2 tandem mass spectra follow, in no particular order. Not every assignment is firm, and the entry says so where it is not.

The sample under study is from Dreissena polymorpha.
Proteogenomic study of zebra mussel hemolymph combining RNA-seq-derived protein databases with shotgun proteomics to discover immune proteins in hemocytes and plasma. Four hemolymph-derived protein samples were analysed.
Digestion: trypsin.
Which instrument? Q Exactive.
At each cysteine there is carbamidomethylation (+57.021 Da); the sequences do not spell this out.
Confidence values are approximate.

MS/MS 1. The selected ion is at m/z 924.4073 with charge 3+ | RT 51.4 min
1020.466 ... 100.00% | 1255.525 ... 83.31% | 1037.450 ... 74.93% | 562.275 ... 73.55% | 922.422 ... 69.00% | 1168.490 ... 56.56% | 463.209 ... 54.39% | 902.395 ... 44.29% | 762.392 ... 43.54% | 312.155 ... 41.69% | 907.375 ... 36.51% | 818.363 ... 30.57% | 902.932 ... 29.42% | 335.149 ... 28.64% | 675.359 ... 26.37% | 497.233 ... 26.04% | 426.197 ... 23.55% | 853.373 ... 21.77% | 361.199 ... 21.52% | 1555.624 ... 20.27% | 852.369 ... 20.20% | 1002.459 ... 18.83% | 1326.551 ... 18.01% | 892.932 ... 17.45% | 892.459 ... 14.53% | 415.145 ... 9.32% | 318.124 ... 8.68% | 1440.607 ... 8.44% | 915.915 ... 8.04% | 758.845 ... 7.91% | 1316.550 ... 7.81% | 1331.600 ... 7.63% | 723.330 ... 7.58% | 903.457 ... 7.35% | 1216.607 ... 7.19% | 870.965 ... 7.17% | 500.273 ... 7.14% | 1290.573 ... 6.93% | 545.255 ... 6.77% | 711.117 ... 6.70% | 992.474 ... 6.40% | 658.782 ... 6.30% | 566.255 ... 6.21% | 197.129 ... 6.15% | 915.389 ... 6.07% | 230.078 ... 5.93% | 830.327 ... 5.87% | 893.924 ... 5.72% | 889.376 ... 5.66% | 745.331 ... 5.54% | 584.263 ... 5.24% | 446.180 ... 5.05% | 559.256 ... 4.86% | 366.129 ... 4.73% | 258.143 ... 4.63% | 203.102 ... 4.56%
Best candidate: TTCGTKEEIPVDNASMDCSIVQCR
Certainty: moderate, 75%
Observed mass: 2770.200 Da
Peak assignments:
| m/z | ion |
|---|---|
| 335.149 | y2 |
| 463.209 | y3 |
| 562.275 | y4 |
| 675.359 | y5 |
| 762.392 | y6 |
| 922.422 | y7 |
| 1037.450 | y8 |
| 1168.490 | y9 |
| 1255.525 | y10 |
| 1326.551 | y11 |
| 1440.607 | y12 |
| 1555.624 | y13 |
| 203.102 | b2 |
| 907.375 | b8 |
| 1020.466 | b9 |
| 559.256 | b10^2 |
| 1331.600 | b12 |
| 723.330 | b13^2 |
| 758.845 | b14^2 |
| 318.124 | y2-NH3 |
| 446.180 | y3-NH3 |
| 545.255 | y4-NH3 |
| 889.376 | b8-H2O |
| 1002.459 | b9-H2O |
| 992.474 | a9 |
| 197.129 | int PV |
| 230.078 | int DN |
| 258.143 | int KE |
| 312.155 | int PVD |
| 426.197 | int PVDN |
| 497.233 | int PVDNA |
| 500.273 | int KEEI |
| 584.263 | int PVDNAS |

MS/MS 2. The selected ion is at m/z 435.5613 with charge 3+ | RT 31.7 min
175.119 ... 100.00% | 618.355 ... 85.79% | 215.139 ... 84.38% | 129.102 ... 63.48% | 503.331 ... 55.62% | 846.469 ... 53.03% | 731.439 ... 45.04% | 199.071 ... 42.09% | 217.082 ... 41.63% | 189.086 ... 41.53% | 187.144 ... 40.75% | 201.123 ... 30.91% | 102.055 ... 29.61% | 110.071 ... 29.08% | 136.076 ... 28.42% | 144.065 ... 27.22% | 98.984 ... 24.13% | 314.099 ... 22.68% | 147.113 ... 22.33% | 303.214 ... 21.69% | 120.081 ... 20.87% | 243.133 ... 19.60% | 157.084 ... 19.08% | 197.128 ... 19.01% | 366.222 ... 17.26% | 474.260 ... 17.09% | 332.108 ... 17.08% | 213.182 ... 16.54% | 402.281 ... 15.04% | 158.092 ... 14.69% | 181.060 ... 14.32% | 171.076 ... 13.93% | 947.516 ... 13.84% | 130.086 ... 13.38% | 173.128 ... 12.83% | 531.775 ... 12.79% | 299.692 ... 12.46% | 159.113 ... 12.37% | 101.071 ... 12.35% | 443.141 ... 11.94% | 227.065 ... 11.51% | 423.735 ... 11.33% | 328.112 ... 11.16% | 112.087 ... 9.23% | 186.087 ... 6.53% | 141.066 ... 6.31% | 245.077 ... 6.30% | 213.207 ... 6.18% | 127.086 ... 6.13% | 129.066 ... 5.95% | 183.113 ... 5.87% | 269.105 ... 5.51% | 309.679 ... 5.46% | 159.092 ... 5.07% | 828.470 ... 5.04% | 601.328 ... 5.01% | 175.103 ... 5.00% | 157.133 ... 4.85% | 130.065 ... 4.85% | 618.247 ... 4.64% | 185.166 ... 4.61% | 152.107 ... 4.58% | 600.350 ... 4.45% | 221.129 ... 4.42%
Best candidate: LEDTDLDTVKR
Certainty: moderate, 75%
Observed mass: 1303.662 Da
Peak assignments:
| m/z | ion |
|---|---|
| 175.119 | y1 |
| 303.214 | y2 |
| 402.281 | y3 |
| 503.331 | y4 |
| 618.355 | y5 |
| 309.679 | y5^2 |
| 731.439 | y6 |
| 366.222 | y6^2 |
| 846.469 | y7 |
| 423.735 | y7^2 |
| 947.516 | y8 |
| 474.260 | y8^2 |
| 531.775 | y9^2 |
| 243.133 | b2 |
| 158.092 | y1-NH3 |
| 600.350 | y5-H2O |
| 601.328 | y5-NH3 |
| 215.139 | a2 |
| 173.128 | int TV-CO |
| 183.113 | int TV-H2O |
| 189.086 | int DT-CO |
| 199.071 | int DT-H2O |
| 201.123 | int TV |
| 217.082 | int DT |
| 227.065 | int ED-H2O |
| 245.077 | int ED |
| 314.099 | int DTD-H2O |
| 332.108 | int DTD |
| 102.055 | immonium E |
| 112.087 | immonium R-NH3 |